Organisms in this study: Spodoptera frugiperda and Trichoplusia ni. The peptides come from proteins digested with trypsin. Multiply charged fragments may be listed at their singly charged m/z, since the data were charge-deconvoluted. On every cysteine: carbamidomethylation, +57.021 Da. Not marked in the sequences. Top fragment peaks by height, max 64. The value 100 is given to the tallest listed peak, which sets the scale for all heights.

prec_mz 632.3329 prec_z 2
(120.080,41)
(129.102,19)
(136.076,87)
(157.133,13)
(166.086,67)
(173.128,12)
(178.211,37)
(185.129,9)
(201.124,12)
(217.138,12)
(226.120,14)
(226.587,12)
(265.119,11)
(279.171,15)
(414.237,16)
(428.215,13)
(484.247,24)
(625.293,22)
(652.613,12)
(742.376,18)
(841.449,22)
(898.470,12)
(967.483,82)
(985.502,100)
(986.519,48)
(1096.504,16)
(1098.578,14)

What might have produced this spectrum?
1. KSPTPSSGVGSLF: confident

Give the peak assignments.
imm. F at 120.080 | y1 at 166.086 | internal-SL-CO at 173.128 | internal-SL at 201.124 | y2 at 279.171 | b4 at 414.237 | internal-PSSGV at 428.215 | b11-H2O++ at 484.247 | b8 at 742.376 | b9 at 841.449 | b10 at 898.470 | b11-H2O at 967.483 | b11 at 985.502 | b12 at 1098.578

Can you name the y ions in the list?
y1 and y2.